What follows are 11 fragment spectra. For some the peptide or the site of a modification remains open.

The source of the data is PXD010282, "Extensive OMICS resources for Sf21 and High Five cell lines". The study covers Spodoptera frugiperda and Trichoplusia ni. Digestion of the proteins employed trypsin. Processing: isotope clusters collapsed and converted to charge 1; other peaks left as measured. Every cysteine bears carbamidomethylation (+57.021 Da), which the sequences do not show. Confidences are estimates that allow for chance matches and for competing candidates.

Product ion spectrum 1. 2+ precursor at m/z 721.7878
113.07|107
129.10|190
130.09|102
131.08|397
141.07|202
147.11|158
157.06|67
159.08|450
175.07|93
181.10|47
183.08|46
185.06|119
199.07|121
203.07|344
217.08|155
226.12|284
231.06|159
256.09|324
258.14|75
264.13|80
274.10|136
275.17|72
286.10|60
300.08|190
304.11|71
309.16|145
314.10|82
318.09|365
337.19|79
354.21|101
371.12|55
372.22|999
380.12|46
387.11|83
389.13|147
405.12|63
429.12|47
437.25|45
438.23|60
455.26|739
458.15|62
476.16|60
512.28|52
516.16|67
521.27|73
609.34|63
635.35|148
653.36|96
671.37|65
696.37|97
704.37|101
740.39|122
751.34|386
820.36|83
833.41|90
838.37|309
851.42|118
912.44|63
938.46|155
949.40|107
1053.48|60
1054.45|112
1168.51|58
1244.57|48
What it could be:
- ASDDSESPTT(+79.97)PQK | 95%
Monoisotopic mass: 1441.5610 Da
Precursor error: +0.0 ppm
Ions assigned: y1-H2O (129.10) | y1-NH3 (130.09) | a2 (131.08) | b2-H2O (141.07) | y1 (147.11) | b2 (159.08) | internal-SD-CO (175.07) | internal-SD-H2O (185.06) | internal-SE-H2O (199.07) | internal-SD (203.07) | internal-SE (217.08) | internal-PQ (226.12) | internal-DD (231.06) | b3-H2O (256.09) | y2-NH3 (258.14) | b3 (274.10) | y2 (275.17) | internal-SES-H2O (286.10) | internal-SDD-H2O (300.08) | internal-SES (304.11) | internal-SDD (318.09) | y3-H2O (354.21) | b4-H2O (371.12) | y3 (372.22) | internal-PTT(+79.97) (380.12) | b4 (389.13) | internal-SDDS (405.12) | y4-H3PO4 (455.26) | b5-H2O (458.15) | b5 (476.16) | y6-H3PO4 (653.36) | y7-H3PO4 (740.39) | y6 (751.34) | y7-H2O (820.36) | y7 (838.37) | y8-H2O (949.40) | y9 (1054.45)

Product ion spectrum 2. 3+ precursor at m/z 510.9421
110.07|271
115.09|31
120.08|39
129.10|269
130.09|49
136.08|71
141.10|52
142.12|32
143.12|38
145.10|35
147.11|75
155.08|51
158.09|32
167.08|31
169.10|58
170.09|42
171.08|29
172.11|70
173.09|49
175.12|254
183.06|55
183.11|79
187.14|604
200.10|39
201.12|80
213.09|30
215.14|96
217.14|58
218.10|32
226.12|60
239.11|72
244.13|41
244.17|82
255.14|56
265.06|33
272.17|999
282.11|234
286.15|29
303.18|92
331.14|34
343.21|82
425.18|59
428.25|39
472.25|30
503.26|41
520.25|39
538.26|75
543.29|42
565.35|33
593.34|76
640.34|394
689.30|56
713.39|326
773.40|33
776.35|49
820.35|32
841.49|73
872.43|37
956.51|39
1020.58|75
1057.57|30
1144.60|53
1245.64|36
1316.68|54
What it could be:
- TIATSTDKPIAEQR | 99%
Monoisotopic mass: 1529.8049 Da
Precursor error: -0.3 ppm
Cleavage: one end was not made by the enzyme
Ions assigned: y1-NH3 (158.09) | y1 (175.12) | a2 (187.14) | b2 (215.14) | y2-NH3 (286.15) | y2 (303.18) | y4 (503.26) | y6 (713.39) | y7 (841.49) | y8 (956.51) | y9 (1057.57) | y10 (1144.60) | y11 (1245.64) | y12 (1316.68)

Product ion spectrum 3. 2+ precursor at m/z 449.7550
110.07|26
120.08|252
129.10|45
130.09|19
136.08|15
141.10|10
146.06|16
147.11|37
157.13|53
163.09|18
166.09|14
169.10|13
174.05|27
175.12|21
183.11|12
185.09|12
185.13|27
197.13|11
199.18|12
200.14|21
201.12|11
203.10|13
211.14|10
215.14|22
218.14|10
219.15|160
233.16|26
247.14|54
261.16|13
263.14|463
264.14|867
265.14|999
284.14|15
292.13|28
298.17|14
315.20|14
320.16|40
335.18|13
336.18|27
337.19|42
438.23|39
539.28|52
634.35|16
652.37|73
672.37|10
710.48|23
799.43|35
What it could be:
- VFLTTW(+3.99)K | 75%
Ions assigned: F immonium (120.08) | y1-H2O (129.10) | y1-NH3 (130.09) | y1 (147.11) | a2 (219.15) | b2 (247.14) | y2-NH3 (320.16) | y2 (337.19) | y3 (438.23) | y4 (539.28) | y5-H2O (634.35) | y5 (652.37) | y6 (799.43)

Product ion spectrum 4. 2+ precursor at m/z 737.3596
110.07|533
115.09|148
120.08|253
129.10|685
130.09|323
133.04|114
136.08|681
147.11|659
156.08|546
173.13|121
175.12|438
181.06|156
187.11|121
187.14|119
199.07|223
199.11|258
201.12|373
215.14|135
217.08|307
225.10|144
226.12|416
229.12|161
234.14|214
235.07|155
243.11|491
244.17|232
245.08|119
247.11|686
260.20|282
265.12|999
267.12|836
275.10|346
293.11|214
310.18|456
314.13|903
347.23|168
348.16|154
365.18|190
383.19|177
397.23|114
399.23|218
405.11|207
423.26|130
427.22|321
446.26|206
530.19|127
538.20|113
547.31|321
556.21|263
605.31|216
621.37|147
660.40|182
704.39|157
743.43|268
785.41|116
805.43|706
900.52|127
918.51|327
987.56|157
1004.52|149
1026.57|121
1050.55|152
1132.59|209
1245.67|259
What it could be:
- EYESGVM(+15.99)LTGELK at M+2 | 99%
Monoisotopic mass: 1470.6912 Da
Ions assigned: y1-H2O (129.10) | y1-NH3 (130.09) | Y immonium (136.08) | y1 (147.11) | y2 (260.20) | a2 (265.12) | b2-H2O (275.10) | b2 (293.11) | y4 (446.26) | y5 (547.31) | y6 (660.40) | y7-CH4SO (743.43) | y10 (1050.55)

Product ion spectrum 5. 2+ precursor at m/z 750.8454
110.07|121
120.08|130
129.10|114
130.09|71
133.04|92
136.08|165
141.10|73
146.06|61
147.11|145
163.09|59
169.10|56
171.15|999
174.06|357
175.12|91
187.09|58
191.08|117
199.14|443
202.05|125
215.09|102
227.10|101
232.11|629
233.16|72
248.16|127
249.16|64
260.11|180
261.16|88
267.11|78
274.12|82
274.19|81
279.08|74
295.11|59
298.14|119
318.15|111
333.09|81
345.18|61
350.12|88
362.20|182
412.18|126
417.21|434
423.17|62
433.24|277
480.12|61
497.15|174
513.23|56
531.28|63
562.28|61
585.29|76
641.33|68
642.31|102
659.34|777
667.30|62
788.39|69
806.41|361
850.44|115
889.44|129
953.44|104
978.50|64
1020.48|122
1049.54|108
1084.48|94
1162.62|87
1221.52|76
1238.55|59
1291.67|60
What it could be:
- VVW(+31.99)MM(+15.99)FPEANTK | 90%
Monoisotopic mass: 1499.6789 Da
Precursor error: -1.7 ppm
Ions assigned: F immonium (120.08) | y1-H2O (129.10) | y1-NH3 (130.09) | y1 (147.11) | a2 (171.15) | b2 (199.14) | internal-PE (227.10) | y2 (248.16) | internal-M(+15.99)F-CO (267.11) | internal-MM(+15.99) (279.08) | internal-M(+15.99)F (295.11) | internal-PEA (298.14) | internal-VW(+31.99) (318.15) | y3-NH3 (345.18) | internal-W(+31.99)M (350.12) | y3 (362.20) | internal-PEAN (412.18) | b3 (417.21) | y4 (433.24) | internal-W(+31.99)MM(+15.99) (497.15) | internal-PEANT (513.23) | y5 (562.28) | y6-H2O (641.33) | y6-NH3 (642.31) | y6 (659.34) | y7-H2O (788.39) | y7 (806.41) | y8-CH4SO (889.44) | y8 (953.44) | y9-CH4SO (1020.48) | y9 (1084.48) | y10-CH4SO (1238.55)

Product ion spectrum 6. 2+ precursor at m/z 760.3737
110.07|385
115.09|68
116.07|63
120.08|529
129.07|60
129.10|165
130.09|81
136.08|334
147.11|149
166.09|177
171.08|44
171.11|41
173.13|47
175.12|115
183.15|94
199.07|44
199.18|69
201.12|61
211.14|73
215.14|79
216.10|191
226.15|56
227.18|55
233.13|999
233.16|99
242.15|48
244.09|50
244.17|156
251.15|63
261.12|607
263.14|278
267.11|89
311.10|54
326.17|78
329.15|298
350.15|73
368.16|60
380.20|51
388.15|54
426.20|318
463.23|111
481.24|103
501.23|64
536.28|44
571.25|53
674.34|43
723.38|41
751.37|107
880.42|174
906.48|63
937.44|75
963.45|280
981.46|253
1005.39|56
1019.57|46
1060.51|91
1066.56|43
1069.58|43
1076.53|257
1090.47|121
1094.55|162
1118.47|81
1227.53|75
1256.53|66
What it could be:
- TNEGVIHETLPYF | 99%
Monoisotopic mass: 1518.7355 Da
Precursor error: -1.7 ppm
Cleavage: one end was not made by the enzyme
Ions assigned: H immonium (110.07) | F immonium (120.08) | Y immonium (136.08) | y1 (166.09) | internal-LP-CO (183.15) | b2-NH3 (199.07) | internal-LP (211.14) | internal-TL (215.14) | b2 (216.10) | internal-PY-CO (233.13) | internal-NE (244.09) | internal-IH (251.15) | internal-PY (261.12) | internal-HE (267.11) | y2 (329.15) | internal-HET-H2O (350.15) | internal-HET (368.16) | internal-IHE (380.20) | y3 (426.20) | internal-IHET (481.24) | b5 (501.23) | a7 (723.38) | b7 (751.37) | b8 (880.42) | b9-H2O (963.45) | b9 (981.46) | a10 (1066.56) | b10-H2O (1076.53) | b10 (1094.55)

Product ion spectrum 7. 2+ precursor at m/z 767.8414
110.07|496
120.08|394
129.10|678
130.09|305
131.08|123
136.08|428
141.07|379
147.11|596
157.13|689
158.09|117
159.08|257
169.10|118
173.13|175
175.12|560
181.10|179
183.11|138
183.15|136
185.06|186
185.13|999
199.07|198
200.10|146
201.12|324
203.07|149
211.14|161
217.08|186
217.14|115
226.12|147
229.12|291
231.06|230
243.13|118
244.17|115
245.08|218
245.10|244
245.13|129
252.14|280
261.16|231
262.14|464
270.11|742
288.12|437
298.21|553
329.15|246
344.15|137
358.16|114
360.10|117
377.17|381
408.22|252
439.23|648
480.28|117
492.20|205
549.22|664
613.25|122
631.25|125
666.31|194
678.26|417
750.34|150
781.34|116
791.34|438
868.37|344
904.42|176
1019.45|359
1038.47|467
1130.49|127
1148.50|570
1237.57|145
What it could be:
- ASEVEDIIEGN(+0.98)DDK | 99%
Monoisotopic mass: 1533.6682 Da
Precursor error: +0.0 ppm
Ions assigned: y1-H2O (129.10) | y1-NH3 (130.09) | a2 (131.08) | b2-H2O (141.07) | y1 (147.11) | b2 (159.08) | y2 (262.14) | b3-H2O (270.11) | b3 (288.12) | internal-VED (344.15) | internal-EVE (358.16) | y3 (377.17) | y4 (492.20) | y5 (549.22) | b6-H2O (613.25) | b6 (631.25) | y6 (678.26) | y7 (791.34) | y8 (904.42) | y9 (1019.45) | y10-H2O (1130.49) | y10 (1148.50)

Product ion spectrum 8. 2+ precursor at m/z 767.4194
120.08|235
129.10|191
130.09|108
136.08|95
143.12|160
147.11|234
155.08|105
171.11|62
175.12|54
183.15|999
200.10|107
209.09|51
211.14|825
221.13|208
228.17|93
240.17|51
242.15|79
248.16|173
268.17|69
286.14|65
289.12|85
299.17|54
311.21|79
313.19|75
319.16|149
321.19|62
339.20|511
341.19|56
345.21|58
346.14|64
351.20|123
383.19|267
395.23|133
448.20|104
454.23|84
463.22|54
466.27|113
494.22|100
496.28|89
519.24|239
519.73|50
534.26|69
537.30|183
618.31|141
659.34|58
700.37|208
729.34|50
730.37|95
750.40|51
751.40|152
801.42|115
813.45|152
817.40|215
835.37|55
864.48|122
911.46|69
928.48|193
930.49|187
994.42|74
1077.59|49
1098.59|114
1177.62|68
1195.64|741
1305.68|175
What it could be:
- PLQPGIDLYAAFTK | 99%
Monoisotopic mass: 1532.8239 Da
Precursor error: +0.2 ppm
Ions assigned: F immonium (120.08) | y1-H2O (129.10) | y1-NH3 (130.09) | Y immonium (136.08) | internal-GI-CO (143.12) | y1 (147.11) | internal-PG (155.08) | internal-GI (171.11) | a2 (183.15) | b2 (211.14) | internal-LQ (242.15) | y2 (248.16) | internal-PGI (268.17) | internal-GID (286.14) | a3 (311.21) | b3-H2O (321.19) | b3 (339.20) | internal-PGID (383.19) | y3 (395.23) | internal-DLYA (463.22) | y4 (466.27) | internal-PGIDL (496.28) | y5 (537.30) | internal-PGIDLY (659.34) | y6 (700.37) | y7 (813.45) | y8-NH3 (911.46) | y8 (928.48) | y10 (1098.59) | y11-H2O (1177.62) | y11 (1195.64) | y12-H2O (1305.68)

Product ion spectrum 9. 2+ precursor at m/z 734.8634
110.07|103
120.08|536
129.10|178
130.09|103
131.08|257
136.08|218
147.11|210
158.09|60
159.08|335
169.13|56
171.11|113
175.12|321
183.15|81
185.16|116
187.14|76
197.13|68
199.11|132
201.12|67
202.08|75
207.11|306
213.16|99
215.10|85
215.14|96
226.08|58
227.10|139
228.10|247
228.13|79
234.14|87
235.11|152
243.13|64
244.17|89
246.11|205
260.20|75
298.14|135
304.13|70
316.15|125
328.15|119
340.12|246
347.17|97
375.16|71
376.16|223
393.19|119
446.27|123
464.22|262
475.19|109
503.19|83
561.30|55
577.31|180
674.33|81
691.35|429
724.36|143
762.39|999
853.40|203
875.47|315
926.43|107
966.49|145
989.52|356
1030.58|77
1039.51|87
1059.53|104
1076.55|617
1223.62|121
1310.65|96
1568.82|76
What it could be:
- SASFSNLANLAW(+31.99)R | 90%
Monoisotopic mass: 1467.7106 Da
Precursor error: +1.1 ppm
Ions assigned: F immonium (120.08) | a2 (131.08) | y1-NH3 (158.09) | b2 (159.08) | y1 (175.12) | internal-SN (202.08) | internal-SF-CO (207.11) | b3-H2O (228.10) | internal-NL (228.13) | internal-SF (235.11) | b3 (246.11) | b4-H2O (375.16) | y2-NH3 (376.16) | y2 (393.19) | y3 (464.22) | y4 (577.31) | y5-NH3 (674.33) | y5 (691.35) | y6 (762.39) | y7 (875.47) | y8 (989.52) | y10 (1223.62) | y11 (1310.65)

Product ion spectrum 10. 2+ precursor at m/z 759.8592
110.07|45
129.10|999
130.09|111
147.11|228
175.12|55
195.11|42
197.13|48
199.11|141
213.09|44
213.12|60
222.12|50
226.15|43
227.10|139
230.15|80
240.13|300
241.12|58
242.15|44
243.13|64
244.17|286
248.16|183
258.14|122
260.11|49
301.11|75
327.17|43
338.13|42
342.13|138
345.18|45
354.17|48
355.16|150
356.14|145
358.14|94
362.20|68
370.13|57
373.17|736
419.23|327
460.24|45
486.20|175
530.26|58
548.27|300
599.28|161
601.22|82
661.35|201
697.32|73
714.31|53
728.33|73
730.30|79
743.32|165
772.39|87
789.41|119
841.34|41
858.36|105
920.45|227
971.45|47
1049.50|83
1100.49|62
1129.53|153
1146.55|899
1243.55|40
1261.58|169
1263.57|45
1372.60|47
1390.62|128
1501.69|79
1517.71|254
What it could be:
- KEDPEMQIEGNTK | 99%
Monoisotopic mass: 1517.7032 Da
Precursor error: +0.4 ppm
Cleavage: one end was not made by the enzyme
Ions assigned: y1-H2O (129.10) | y1-NH3 (130.09) | y1 (147.11) | internal-PE-CO (199.11) | internal-DP (213.09) | internal-PE (227.10) | a2 (230.15) | b2-H2O (240.13) | b2-NH3 (241.12) | internal-QI (242.15) | internal-IE (243.13) | y2 (248.16) | b2 (258.14) | internal-MQ (260.11) | internal-EGN (301.11) | internal-EDP (342.13) | a3 (345.18) | b3-H2O (355.16) | b3-NH3 (356.14) | internal-PEM (358.14) | y3 (362.20) | b3 (373.17) | y4 (419.23) | internal-PEMQ (486.20) | y5-H2O (530.26) | y5 (548.27) | y6 (661.35) | internal-PEMQIE (728.33) | b6 (730.30) | y7-NH3 (772.39) | y7 (789.41) | b7-NH3 (841.34) | b7 (858.36) | y8 (920.45) | b8 (971.45) | y9 (1049.50) | b9 (1100.49) | y10-NH3 (1129.53) | y10 (1146.55) | y11-H2O (1243.55) | y11 (1261.58) | b12 (1372.60) | y12 (1390.62)

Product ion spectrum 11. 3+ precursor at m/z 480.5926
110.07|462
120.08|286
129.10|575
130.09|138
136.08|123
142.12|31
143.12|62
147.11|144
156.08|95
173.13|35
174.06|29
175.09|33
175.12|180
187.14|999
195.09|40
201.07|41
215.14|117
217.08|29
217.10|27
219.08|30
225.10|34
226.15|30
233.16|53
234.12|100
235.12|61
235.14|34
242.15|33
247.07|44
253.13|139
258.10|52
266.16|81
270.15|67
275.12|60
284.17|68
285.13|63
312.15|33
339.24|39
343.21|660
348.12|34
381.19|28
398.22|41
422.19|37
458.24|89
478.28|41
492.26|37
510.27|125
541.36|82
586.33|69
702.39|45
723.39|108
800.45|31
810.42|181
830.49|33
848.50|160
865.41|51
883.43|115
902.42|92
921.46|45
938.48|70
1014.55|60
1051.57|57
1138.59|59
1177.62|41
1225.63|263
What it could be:
- TLSSLQSHKDPAR | 99%
Monoisotopic mass: 1438.7528 Da
Precursor error: +2.2 ppm
Cleavage: one end was not made by the enzyme
Ions assigned: H immonium (110.07) | y1 (175.12) | a2 (187.14) | b2 (215.14) | internal-SH (225.10) | internal-LQ (242.15) | internal-HK (266.16) | y3 (343.21) | internal-HKD (381.19) | y4 (458.24) | y5 (586.33) | y6 (723.39) | y7 (810.42) | y8-NH3 (921.46) | y8 (938.48) | y9 (1051.57) | y10 (1138.59) | y11 (1225.63)